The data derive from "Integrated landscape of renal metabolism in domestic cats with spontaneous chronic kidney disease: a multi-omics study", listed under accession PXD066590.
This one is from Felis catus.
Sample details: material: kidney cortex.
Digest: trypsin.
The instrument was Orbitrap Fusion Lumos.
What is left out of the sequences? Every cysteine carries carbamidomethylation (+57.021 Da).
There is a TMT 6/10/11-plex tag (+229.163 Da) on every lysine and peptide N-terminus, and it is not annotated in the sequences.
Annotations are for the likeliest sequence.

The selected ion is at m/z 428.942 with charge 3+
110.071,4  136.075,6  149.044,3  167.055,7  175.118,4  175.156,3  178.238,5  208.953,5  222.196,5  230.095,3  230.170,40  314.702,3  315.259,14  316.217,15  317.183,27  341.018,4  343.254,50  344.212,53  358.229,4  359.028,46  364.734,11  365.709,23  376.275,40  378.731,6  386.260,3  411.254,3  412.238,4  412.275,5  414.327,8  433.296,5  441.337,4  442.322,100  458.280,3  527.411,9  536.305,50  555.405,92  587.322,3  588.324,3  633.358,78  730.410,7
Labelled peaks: tag ion = 230.17; a1 = 315.26; y3 2+ = 317.18; b1 = 343.25; y4 2+ = 365.71; y1 = 376.28; a2 = 414.33; b2 = 442.32; a3 = 527.41; y2 = 536.31; b3 = 555.41; y3 = 633.36; y4 = 730.41
Candidate: IVLPPCK
Estimated probability: 99%
PTMs: only the fixed ones
Formula: C54[13C]8H107N11[15N]2O13S
Matched intensity: 71%
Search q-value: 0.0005
Observed mass: 1283.804 Da